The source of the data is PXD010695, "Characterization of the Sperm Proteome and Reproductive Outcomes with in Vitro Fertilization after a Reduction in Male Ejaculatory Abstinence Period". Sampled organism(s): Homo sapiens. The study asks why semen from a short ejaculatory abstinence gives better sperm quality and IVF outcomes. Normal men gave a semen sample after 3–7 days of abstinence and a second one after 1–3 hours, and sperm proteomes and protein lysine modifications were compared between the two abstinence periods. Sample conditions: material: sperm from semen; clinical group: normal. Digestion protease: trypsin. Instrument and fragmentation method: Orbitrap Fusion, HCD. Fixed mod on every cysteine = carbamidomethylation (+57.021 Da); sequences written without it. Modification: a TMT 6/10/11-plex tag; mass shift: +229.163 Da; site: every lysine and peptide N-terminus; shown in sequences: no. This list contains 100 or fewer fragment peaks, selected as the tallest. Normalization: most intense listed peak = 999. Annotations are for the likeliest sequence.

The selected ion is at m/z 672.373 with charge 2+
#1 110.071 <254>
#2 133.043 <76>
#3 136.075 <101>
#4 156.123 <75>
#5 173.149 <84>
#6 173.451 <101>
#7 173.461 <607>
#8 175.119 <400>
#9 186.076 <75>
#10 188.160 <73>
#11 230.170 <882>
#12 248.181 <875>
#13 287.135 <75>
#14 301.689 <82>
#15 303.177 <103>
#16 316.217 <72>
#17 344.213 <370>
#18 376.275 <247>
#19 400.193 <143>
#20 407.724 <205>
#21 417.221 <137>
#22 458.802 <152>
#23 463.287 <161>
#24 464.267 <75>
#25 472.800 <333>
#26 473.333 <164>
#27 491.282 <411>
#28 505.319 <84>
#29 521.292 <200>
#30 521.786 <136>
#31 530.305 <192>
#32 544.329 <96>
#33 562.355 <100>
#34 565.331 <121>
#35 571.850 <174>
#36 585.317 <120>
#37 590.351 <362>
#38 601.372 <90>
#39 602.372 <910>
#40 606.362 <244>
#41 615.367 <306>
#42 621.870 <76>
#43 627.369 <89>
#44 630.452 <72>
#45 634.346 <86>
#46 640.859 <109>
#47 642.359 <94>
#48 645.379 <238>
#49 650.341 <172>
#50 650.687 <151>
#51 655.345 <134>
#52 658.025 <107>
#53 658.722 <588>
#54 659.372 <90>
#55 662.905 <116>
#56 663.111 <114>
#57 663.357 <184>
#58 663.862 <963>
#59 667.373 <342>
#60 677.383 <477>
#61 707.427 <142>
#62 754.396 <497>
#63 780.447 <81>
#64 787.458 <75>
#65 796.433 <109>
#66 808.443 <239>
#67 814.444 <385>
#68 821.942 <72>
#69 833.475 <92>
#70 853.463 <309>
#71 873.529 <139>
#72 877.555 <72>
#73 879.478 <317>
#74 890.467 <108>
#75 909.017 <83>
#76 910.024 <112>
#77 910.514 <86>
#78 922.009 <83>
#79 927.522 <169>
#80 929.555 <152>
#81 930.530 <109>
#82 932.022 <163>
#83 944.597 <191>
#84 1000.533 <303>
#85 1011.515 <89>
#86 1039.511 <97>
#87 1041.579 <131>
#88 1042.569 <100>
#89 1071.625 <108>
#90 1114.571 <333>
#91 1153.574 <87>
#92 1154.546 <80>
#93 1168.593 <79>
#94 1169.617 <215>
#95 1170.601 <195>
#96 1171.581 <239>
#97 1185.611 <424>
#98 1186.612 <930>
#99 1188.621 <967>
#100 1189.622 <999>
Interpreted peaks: 663.862 (prec-NH3^2), 230.170 (whole tag), 754.396 (y6), 677.383 (b4), 491.282 (b2), 175.119 (y1), 814.444 (b5), 344.213 (b1), 590.351 (b3), 853.463 (y7), 1000.533 (y8), 110.071 (Imm-H), 1169.617 (b8), 407.724 (b5^2), 521.292 (b7^2), 530.305 (y4), 650.341 (y5-NH3), 927.522 (b6), 463.287 (a2), 400.193 (y3-NH3), 417.221 (y3), 1041.579 (b7), 585.317 (b8^2), 796.433 (b5-H2O), 303.177 (y2), 562.355 (a3), 659.372 (b4-H2O), 464.267 (b6^2), 316.217 (a1)
Best hit: NFVSHLNQR (99%)
PTMs: only the fixed ones; Calculated mass: 1342.7309 Da; Intensity explained: 35%; Bond coverage: 8 of 8; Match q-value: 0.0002; From protein: E3 ubiquitin-protein ligase RNF138 (RNF138, Q8WVD3); Position in protein: 206-214; Protein's organism: Homo sapiens; Observed mass: 1342.731 Da